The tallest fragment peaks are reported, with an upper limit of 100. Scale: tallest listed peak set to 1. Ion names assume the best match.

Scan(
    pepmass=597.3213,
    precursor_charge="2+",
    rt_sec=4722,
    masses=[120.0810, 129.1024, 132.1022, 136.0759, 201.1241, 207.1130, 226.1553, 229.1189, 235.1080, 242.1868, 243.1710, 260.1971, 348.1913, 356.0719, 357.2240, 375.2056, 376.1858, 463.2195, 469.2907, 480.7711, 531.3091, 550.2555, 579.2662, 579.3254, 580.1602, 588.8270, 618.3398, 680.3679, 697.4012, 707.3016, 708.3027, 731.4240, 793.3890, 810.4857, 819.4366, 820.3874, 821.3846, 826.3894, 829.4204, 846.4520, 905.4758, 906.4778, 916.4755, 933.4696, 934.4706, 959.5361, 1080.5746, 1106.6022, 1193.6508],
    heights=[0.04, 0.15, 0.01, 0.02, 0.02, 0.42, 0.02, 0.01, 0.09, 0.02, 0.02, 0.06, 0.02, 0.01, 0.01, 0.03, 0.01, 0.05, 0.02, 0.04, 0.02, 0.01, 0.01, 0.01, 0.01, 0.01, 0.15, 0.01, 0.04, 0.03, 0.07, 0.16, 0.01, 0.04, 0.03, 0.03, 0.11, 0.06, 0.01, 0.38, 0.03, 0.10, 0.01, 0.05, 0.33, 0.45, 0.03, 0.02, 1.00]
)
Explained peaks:
375.2056  y3
531.3091  y4
618.3398  y5
731.4240  y6
846.4520  y7
959.5361  y8
1106.6022  y9
235.1080  b2
348.1913  b3
463.2195  b4
819.4366  b7
829.4204  y7-17
207.1130  a2
201.1241  internal IS
226.1553  internal PK
229.1189  internal LD
357.2240  internal ISR
376.1858  internal FLD
469.2907  internal SRPK
120.0810  F immonium
Candidate: SFLDISRPKM [very high]
Modifications: none
Formula: C53H88N14O15S
Calculated monoisotopic mass: 1192.6274 Da
Error: +0.5 ppm
Share of listed intensity explained: 46%
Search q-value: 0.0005
Taxon: Homo sapiens
Measured neutral mass: 1192.628 Da

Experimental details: Sample source (organism): Homo sapiens. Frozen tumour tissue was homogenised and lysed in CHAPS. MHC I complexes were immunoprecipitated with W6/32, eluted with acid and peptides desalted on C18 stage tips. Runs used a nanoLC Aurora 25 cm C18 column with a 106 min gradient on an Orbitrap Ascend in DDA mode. Experimental condition: material: primary tumor tissue (colon); clinical group: colorectal adenocarcinoma; extract: HLA class I peptides (W6/32 immunoprecipitation). Note that the peptides were measured with no protease digestion. These spectra were measured on Orbitrap Ascend.